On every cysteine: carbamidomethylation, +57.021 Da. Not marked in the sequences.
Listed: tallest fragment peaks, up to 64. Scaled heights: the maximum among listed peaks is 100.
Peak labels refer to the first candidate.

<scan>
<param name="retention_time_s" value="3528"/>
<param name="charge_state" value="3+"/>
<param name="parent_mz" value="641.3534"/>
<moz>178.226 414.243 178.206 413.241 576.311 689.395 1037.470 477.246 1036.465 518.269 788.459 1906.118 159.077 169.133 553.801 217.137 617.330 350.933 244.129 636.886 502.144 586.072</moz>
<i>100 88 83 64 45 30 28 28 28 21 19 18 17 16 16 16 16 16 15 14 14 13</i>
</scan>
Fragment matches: y(6) at 576.31; y(7) at 689.40; y(5) at 477.25; b(8)++ at 518.27; y(8) at 788.46; b(10)++ at 617.33
Top hit: LDK(gg)AQIHDVVLVGGSTR - 90%
Formula: C82H140N26O27 | Mass error: +0.1 ppm | Explained intensity: 23% | Bond coverage: 5 of 16 | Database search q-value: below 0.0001 | Measured neutral mass: 1921.038 Da

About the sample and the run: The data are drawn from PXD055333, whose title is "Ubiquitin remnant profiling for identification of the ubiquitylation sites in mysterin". Species: Homo sapiens. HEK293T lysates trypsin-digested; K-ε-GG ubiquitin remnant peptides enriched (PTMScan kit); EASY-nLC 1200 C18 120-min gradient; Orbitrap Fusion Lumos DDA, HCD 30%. The sample: strain: HEK293T; material: cells; genotype: mysterin wild type overexpression; extract: K-ε-GG ubiquitin remnant peptide enrichment. The proteins had been digested by trypsin. The fragmentation method was HCD, and the measurements were made on Orbitrap Fusion Lumos.